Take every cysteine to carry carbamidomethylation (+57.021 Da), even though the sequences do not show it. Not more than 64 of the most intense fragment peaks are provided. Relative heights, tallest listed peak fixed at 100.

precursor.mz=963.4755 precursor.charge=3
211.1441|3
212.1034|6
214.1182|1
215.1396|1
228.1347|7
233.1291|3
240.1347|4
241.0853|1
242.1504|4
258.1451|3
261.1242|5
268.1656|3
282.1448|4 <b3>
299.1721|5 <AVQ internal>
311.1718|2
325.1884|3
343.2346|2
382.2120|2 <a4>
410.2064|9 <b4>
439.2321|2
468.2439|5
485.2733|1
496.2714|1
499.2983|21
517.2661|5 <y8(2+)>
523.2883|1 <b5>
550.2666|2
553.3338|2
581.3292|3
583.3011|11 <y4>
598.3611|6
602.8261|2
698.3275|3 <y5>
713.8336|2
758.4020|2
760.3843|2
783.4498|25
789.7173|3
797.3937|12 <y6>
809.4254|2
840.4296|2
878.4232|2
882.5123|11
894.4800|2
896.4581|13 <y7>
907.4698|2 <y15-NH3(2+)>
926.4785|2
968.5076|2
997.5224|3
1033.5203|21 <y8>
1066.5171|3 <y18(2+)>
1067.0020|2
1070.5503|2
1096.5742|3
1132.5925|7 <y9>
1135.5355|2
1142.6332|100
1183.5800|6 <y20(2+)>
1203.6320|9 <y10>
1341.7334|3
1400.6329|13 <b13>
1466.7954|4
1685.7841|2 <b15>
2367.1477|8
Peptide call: [-17.0265]-QAVQLPHGEDLNDWVAVHVVDFFNR - very high
Modifications: cyclisation to pyroglutamate on the N-terminus; Molecular formula: C132H190N36O38; Mass error: +0.2 ppm; Share of listed intensity explained: 32%; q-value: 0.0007

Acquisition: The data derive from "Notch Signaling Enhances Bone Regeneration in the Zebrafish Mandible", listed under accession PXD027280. Sample: Danio rerio. Recorded for this sample: material: regenerating mandible tissue. Proteolysis: trypsin. MS used: Q Exactive HF. Multiply charged fragments may be listed at their singly charged m/z, since the data were charge-deconvoluted.